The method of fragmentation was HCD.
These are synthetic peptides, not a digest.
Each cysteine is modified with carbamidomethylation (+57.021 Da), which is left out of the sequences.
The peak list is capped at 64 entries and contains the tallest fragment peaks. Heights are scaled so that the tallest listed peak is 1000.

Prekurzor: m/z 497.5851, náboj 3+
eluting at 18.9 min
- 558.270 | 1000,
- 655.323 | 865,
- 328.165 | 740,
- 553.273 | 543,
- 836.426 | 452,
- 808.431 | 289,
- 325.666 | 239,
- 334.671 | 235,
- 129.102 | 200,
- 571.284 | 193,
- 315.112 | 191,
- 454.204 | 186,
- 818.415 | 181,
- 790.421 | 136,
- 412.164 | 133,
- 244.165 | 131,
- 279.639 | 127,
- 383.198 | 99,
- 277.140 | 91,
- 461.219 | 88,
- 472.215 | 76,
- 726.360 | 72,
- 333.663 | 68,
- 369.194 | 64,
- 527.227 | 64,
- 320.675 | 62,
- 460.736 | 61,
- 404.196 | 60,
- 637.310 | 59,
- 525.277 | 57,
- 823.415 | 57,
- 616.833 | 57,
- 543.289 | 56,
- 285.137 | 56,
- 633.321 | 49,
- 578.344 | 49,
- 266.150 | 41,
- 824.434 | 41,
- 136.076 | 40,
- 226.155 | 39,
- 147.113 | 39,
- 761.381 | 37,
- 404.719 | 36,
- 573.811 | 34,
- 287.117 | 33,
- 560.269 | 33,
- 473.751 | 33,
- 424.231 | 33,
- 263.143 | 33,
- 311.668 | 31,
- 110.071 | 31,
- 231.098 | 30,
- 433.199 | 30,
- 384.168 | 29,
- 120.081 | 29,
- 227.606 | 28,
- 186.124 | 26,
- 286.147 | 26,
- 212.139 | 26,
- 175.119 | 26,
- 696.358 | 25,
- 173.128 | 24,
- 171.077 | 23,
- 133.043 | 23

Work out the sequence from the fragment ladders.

The neutral mass calculated from the precursor m/z 497.5851 and charge 3+ is 1489.733 Da.

y ions read from the C-terminal end; the starting point is water plus a proton (19.018):
y1 147.113: +128.095 = K
y2 244.165: +97.052 = P
y3 404.196: +160.031 = C(+57.02)
y4 461.219: +57.023 = G
y5 558.270: +97.051 = P
y6 655.323: +97.053 = P
y7 726.360: +71.037 = A
y8 823.415: +97.055 = P
Step from the final y ion to the whole peptide (MH+): 667.33 = residues left unassigned

b series, read from the N-terminus, starting from a proton (1.007):
b? 472.215: +471.208 = residues left unassigned
b? 571.284: +99.069 = V
b? 836.426: +265.142 = a gap consistent with H + K

Given the precursor mass, the b ion at 571.284 and the y ion at 823.415 break bonds that are 97.05 apart: P

These singly charged ions give only part of the sequence: {471.208}VPPAPPGCPK.

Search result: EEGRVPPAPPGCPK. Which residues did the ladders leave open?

The gap of 471.208 is EEGR, calculated 471.208.
The whole peptide comes to 1489.735 Da, against 1489.733 measured.

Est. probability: 0.99
Fragment annotation:
- 129.102: y1-H2O
- 133.043: imm. C(cam)
- 147.113: y1
- 226.155: y2-H2O
- 227.606: b4-H2O^2
- 231.098: a2
- 244.165: y2
- 266.150: PPA internal
- 277.140: b5-H2O^2
- 279.639: y5^2
- 286.147: b5^2
- 315.112: PGC internal
- 325.666: b6-H2O^2
- 328.165: y6^2
- 334.671: b6^2
- 383.198: b7^2
- 404.196: y3
- 412.164: PPGC internal
- 454.204: b4-H2O
- 460.736: y9^2
- 461.219: y4
- 472.215: b4
- 543.289: a5
- 553.273: b5-H2O
- 558.270: y5
- 571.284: b5
- 616.833: y12^2
- 655.323: y6
- 726.360: y7
- 808.431: a8
- 818.415: b8-H2O
- 823.415: y8
- 836.426: b8